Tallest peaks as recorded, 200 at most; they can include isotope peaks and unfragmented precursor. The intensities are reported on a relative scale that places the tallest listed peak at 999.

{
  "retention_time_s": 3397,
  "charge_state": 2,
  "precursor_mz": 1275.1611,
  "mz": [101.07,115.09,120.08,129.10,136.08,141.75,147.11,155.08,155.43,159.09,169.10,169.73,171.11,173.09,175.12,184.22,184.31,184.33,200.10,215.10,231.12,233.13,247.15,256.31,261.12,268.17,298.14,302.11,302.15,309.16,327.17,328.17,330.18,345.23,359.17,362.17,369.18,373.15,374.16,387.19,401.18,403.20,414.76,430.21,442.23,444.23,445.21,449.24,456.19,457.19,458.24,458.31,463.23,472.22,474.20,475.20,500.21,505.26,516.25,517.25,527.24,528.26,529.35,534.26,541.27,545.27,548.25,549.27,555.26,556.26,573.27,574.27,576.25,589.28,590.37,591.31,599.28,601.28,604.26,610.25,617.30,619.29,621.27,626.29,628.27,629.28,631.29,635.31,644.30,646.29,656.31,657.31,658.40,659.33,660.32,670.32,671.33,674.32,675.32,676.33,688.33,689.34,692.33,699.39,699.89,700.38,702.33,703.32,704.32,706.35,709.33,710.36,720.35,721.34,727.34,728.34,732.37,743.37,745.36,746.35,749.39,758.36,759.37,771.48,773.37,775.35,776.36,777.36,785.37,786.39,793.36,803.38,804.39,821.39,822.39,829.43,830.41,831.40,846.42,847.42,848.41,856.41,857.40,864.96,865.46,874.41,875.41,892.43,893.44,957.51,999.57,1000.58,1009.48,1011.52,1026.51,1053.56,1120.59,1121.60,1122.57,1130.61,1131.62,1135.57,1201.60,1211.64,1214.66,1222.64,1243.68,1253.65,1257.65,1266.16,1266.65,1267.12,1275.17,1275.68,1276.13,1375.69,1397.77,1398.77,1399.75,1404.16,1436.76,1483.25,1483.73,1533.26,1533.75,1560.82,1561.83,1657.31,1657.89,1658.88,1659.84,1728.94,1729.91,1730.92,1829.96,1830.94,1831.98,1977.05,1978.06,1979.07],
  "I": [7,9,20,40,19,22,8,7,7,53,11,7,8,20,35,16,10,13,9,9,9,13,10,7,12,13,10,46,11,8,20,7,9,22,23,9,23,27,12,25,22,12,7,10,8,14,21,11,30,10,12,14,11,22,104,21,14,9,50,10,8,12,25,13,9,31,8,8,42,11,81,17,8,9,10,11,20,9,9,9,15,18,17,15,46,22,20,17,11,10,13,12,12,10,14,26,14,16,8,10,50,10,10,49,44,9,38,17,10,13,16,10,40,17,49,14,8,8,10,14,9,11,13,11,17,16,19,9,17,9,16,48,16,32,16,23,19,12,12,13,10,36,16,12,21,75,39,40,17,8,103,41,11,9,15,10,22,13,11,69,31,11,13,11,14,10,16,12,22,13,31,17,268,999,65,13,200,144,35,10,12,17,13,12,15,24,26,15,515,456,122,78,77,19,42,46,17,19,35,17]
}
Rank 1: TAWDVFTAPYPGIMPMLEALGIR (confidence 99%)
Modifications: none
Mass error: +8.6 ppm
Intensity explained: 42%
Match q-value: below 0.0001
From protein: phosphoglycolate phosphatase (DVU_0130, Q72FT3)
Residues: 80-102
Protein's organism: Nitratidesulfovibrio vulgaris
Observed mass: 2548.308 Da
Fragment matches:
- y1, 175.12
- y3, 345.23
- y4, 458.31
- y5, 529.35
- y6, 658.40
- y7, 771.48
- y9, 999.57
- y10, 1130.61
- y11, 1243.68
- y13, 1397.77
- y13^2, 699.39
- y14, 1560.82
- y15, 1657.89
- y16, 1728.94
- y16^2, 864.96
- y17, 1829.96
- y18, 1977.05
- b2, 173.09
- b3, 359.17
- b4, 474.20
- b5, 573.27
- b6, 720.35
- b7, 821.39
- b8, 892.43
- b2-H2O, 155.08
- b4-H2O, 456.19
- b5-H2O, 555.26
- b6-H2O, 702.33
- b7-H2O, 803.38
- b8-H2O, 874.41
- prec-H2O^2, 1266.16
- prec-NH3^2, 1266.65
- AP internal, 169.10
- GI internal, 171.11
- DV internal, 215.10
- PY-CO internal, 233.13
- VF internal, 247.15
- PY internal, 261.12
- PGI internal, 268.17
- WD internal, 302.11
- GIM internal, 302.15
- DVF internal, 362.17
- AWD internal, 373.15
- WDV internal, 401.18
- MLEA internal, 445.21
- AWDV internal, 472.22
- WDVF internal, 548.25
- PYPGIM internal, 659.33
- imm F, 120.08
- imm Y, 136.08
- imm W, 159.09
- AWD internal M+1, 374.16
- b4-H2O M+1, 457.19
- b4 M+1, 475.20
- b5-H2O M+1, 556.26
- b5 M+1, 574.27
- y13^2 M+1, 699.89
- y13^2 M+2, 700.38
- b6 M+1, 721.34
- b7-H2O M+1, 804.39
- y16^2 M+1, 865.46
- b8-H2O M+1, 875.41
- b8 M+1, 893.44
- y9 M+1, 1000.58
- y10 M+1, 1131.62
- y13 M+1, 1398.77
- y14 M+1, 1561.83
- y18 M+1, 1978.06
- y18 M+2, 1979.07

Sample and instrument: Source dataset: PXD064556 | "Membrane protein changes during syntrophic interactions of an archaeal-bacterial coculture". Organisms in this study: Nitratidesulfovibrio vulgaris str. Hildenborough and Methanococcus maripaludis S2. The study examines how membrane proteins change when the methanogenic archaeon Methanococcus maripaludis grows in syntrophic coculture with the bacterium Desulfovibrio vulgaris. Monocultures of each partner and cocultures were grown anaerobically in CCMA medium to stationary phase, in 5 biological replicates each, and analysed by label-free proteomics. The sample: material: whole cells; medium: CCMA medium, anaerobic, 37 °C; time: stationary phase. Proteins were digested with trypsin. Measured on Orbitrap Exploris 480 (HCD).